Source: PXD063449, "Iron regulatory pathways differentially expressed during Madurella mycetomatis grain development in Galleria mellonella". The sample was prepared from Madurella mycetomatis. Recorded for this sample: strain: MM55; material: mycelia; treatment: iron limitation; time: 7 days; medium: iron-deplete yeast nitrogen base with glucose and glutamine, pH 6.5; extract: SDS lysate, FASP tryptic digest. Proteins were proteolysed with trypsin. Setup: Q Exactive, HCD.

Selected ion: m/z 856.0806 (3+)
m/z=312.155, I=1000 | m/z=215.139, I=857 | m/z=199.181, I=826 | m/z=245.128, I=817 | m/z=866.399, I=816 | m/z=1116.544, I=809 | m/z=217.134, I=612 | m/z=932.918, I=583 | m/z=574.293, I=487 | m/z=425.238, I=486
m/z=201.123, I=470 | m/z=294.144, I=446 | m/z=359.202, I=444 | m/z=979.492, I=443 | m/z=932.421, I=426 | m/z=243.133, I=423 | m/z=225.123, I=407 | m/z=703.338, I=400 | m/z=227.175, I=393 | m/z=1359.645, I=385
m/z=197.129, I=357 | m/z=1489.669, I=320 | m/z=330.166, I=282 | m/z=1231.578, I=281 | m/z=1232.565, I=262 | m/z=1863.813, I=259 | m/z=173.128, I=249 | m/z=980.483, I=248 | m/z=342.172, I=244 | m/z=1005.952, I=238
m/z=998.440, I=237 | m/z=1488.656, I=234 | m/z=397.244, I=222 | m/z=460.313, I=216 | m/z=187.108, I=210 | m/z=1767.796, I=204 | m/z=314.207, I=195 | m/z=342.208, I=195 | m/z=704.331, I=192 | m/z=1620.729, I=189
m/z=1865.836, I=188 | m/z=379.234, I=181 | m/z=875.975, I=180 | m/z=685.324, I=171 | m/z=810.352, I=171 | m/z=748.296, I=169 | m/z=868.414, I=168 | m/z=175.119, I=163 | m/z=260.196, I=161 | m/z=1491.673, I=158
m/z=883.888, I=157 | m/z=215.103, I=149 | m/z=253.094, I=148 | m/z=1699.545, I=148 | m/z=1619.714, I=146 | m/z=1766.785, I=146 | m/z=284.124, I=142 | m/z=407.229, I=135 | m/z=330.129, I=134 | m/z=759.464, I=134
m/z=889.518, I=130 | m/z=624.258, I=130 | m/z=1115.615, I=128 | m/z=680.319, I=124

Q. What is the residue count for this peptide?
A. 21 residues long.

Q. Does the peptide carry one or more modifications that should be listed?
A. No modification to report.

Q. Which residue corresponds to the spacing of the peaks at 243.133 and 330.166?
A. Peak-to-peak difference 87.033; matches serine (S), residue mass 87.032.

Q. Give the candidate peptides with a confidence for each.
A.
  ELSLIFPFMEQDHLYESQPSR (prob. 99%)

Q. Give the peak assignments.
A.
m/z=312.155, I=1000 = b3-H2O | m/z=215.139, I=857 = a2 | m/z=199.181, I=826 = LI-CO internal | m/z=245.128, I=817 = y2-NH3 | m/z=866.399, I=816 = y7 | m/z=1116.544, I=809 = y9 | m/z=217.134, I=612 = ? | m/z=932.918, I=583 = y15++ M+1 | m/z=574.293, I=487 = y5 | m/z=425.238, I=486 = b4-H2O
m/z=201.123, I=470 = LS internal | m/z=294.144, I=446 = ? | m/z=359.202, I=444 = y3 | m/z=979.492, I=443 = y8 | m/z=932.421, I=426 = y15++ | m/z=243.133, I=423 = b2 | m/z=225.123, I=407 = b2-H2O | m/z=703.338, I=400 = y6 | m/z=227.175, I=393 = LI internal | m/z=1359.645, I=385 = y11
m/z=197.129, I=357 = ? | m/z=1489.669, I=320 = y12 M+1 | m/z=330.166, I=282 = b3 | m/z=1231.578, I=281 = y10 | m/z=1232.565, I=262 = ? | m/z=1863.813, I=259 = y15 | m/z=173.128, I=249 = LS-CO internal | m/z=980.483, I=248 = ? | m/z=342.172, I=244 = y3-NH3 | m/z=1005.952, I=238 = y16++
m/z=998.440, I=237 = ? | m/z=1488.656, I=234 = y12 | m/z=397.244, I=222 = ? | m/z=460.313, I=216 = ? | m/z=187.108, I=210 = ? | m/z=1767.796, I=204 = y14 M+1 | m/z=314.207, I=195 = LSL internal | m/z=342.208, I=195 = ? | m/z=704.331, I=192 = ? | m/z=1620.729, I=189 = y13 M+1
m/z=1865.836, I=188 = ? | m/z=379.234, I=181 = ? | m/z=875.975, I=180 = ? | m/z=685.324, I=171 = y6-H2O | m/z=810.352, I=171 = y13++ | m/z=748.296, I=169 = PFMEQD internal | m/z=868.414, I=168 = ? | m/z=175.119, I=163 = y1 | m/z=260.196, I=161 = ? | m/z=1491.673, I=158 = ?
m/z=883.888, I=157 = y14++ | m/z=215.103, I=149 = ? | m/z=253.094, I=148 = DH internal | m/z=1699.545, I=148 = ? | m/z=1619.714, I=146 = y13 | m/z=1766.785, I=146 = y14 | m/z=284.124, I=142 = ? | m/z=407.229, I=135 = ? | m/z=330.129, I=134 = ? | m/z=759.464, I=134 = ?
m/z=889.518, I=130 = ? | m/z=624.258, I=130 = ? | m/z=1115.615, I=128 = ? | m/z=680.319, I=124 = y11++